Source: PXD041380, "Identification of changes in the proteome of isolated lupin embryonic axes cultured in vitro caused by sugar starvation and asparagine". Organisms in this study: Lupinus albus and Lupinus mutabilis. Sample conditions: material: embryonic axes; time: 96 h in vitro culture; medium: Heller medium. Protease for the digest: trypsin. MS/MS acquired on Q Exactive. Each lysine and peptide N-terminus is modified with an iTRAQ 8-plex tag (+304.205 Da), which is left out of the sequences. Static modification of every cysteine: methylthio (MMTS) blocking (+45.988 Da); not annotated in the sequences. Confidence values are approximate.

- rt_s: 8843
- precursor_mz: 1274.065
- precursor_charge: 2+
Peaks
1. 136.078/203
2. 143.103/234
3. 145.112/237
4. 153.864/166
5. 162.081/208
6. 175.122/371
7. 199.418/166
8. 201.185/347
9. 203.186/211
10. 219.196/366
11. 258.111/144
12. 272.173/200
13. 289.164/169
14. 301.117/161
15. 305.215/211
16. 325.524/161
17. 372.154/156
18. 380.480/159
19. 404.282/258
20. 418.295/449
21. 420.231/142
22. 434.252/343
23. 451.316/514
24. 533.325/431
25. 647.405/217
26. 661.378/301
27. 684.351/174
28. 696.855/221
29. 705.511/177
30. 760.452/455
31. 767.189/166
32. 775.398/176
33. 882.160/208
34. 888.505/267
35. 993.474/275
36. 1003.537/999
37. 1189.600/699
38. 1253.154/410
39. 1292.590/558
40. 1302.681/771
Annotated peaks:
136.078 → immonium Y
418.295 → b1
533.325 → b2
661.378 → b3
760.452 → b4
888.505 → b5
1003.537 → b6
1189.600 → b7
1302.681 → b8
Likeliest peptide: LDQVQDWLYM(+15.99)DGEDANADE
Chance of being right: 85%
Modifications: oxidation on M10
Monoisotopic mass: 2546.1062 Da
Intensity explained: 38%
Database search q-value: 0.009
Order not shown by the fragments: Y9-E19